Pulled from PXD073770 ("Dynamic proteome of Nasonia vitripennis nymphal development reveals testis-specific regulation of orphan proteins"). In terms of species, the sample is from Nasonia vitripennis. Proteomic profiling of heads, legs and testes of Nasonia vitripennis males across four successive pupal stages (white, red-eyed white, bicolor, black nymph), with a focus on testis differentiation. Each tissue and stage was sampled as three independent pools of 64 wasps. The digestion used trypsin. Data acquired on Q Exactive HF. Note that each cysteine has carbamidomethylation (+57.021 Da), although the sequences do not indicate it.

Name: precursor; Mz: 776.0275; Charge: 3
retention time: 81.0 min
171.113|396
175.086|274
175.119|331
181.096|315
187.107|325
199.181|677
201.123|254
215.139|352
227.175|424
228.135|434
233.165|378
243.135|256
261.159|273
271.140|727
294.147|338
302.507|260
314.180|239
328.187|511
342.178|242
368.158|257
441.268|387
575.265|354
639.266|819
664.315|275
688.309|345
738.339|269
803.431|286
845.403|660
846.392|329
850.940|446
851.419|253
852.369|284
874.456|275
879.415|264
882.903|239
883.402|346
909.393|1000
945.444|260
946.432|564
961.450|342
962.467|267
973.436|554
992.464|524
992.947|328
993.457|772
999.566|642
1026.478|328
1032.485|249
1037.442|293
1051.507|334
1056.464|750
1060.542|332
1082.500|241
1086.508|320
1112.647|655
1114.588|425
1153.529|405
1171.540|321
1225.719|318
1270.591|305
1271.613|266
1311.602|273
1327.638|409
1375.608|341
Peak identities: 909.393 is y(8) | 639.266 is y(5) | 993.457 is y(17)^2 M+1 | 1056.464 is y(9) | 271.140 is b(3) | 845.403 is y(8)-CH4SO | 973.436 is b(9) | 992.464 is y(9)-CH4SO | 1153.529 is b(11)-H2O | 575.265 is y(5)-CH4SO | 883.402 is y(15)^2 M+1 | 294.147 is y(2) | 992.947 is y(17)^2 | 1171.540 is b(11) | 1270.591 is b(12) | 852.369 is y(7) | 738.339 is y(6) | 945.444 is a(9) | 368.158 is internal-GYF | 342.178 is b(4) | 314.180 is a(4) | 882.903 is y(15)^2
Call: VGNAGYFIEPTVFGNVTDEM[+15.9949]K + a sodium ion in place of a proton (+21.982 Da) (site open)
Conf.: 90%
Competing matches: none found